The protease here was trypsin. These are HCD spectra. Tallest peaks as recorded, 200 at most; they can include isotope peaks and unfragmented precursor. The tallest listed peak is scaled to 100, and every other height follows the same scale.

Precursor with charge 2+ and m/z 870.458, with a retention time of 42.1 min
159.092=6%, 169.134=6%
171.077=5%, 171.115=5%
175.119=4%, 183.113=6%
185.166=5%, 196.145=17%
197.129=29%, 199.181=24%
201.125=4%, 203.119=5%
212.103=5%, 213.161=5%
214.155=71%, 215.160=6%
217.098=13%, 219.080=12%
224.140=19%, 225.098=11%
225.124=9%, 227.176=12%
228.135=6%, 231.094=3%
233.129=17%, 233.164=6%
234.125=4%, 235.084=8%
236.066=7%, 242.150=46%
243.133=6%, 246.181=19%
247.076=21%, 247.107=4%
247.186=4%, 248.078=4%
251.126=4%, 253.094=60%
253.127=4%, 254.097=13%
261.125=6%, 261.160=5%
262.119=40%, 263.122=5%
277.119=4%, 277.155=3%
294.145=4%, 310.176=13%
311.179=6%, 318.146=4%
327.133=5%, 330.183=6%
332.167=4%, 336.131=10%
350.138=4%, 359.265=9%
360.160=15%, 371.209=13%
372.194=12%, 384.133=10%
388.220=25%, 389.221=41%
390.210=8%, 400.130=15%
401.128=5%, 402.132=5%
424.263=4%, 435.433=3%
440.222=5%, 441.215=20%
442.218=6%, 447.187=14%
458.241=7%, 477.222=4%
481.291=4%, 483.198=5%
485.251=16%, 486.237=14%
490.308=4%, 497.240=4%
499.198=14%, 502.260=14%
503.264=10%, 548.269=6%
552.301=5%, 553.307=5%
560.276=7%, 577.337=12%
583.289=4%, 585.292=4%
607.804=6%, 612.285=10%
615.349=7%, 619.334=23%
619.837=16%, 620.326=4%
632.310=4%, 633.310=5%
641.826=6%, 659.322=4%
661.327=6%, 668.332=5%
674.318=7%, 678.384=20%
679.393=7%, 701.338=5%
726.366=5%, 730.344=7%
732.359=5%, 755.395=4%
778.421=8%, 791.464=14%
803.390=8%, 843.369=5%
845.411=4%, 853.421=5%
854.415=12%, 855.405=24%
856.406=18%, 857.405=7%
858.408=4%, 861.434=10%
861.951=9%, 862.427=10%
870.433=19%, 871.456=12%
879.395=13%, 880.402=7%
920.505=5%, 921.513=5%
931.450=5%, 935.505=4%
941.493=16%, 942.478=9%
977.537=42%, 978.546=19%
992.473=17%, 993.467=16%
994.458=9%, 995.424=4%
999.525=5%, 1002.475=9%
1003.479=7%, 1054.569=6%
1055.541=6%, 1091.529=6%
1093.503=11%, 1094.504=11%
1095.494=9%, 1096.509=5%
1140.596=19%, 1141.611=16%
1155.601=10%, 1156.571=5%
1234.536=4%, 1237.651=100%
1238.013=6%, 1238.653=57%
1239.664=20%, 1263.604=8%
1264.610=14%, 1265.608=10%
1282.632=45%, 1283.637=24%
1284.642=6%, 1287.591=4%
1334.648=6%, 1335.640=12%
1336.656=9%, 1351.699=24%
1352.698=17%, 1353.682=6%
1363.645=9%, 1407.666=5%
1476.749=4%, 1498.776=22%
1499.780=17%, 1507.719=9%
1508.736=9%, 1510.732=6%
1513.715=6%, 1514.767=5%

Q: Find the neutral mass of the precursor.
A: With 1.00728 as the proton mass, (m/z − 1.00728) × 2 = 1738.901 Da.

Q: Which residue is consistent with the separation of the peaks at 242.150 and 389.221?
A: Observed difference: 147.071. Matching residue: phenylalanine (F). Residue mass: 147.068.

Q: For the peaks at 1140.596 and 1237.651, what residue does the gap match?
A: Gap 97.055: proline (P), residue mass 97.053.

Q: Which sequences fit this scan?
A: QLFNPYGEITSMIVK - 99%

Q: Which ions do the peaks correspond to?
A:
* 246.181 = y2
* 359.265 = y3
* 490.308 = y4
* 577.337 = y5
* 678.384 = y6
* 791.464 = y7
* 920.505 = y8
* 977.537 = y9
* 1140.596 = y10
* 1237.651 = y11
* 619.334 = y11(2+)
* 1351.699 = y12
* 1498.776 = y13
* 242.150 = b2
* 389.221 = b3
* 1334.648 = y12-NH3
* 224.140 = b2-H2O
* 225.124 = b2-NH3
* 371.209 = b3-H2O
* 372.194 = b3-NH3
* 485.251 = b4-H2O
* 486.237 = b4-NH3
* 583.289 = b5-NH3
* 1363.645 = b12-H2O
* 214.155 = a2
* 861.951 = p-NH3(2+)
* 318.146 = internal PYG
* 332.167 = internal SMI
* 350.138 = internal YGE
* 447.187 = internal PYGE
* 560.276 = internal PYGEI
* 215.160 = a2 iso1
* 247.186 = y2 iso1
* 619.837 = y11(2+) iso1
* 679.393 = y6 iso1
* 921.513 = y8 iso1
* 978.546 = y9 iso1
* 1238.653 = y11 iso1
* 1239.664 = y11 iso2
* 1352.698 = y12 iso1
* 1499.780 = y13 iso1
Probable second peptide in the scan: DHM[+15.9949]VLLEFVTAAGITHGMDELYK [z=3] - b2 253.094, y2 310.176, b3 400.130, b4 499.198, y4 552.301, b5 612.285, y9 1093.503, y11 1263.604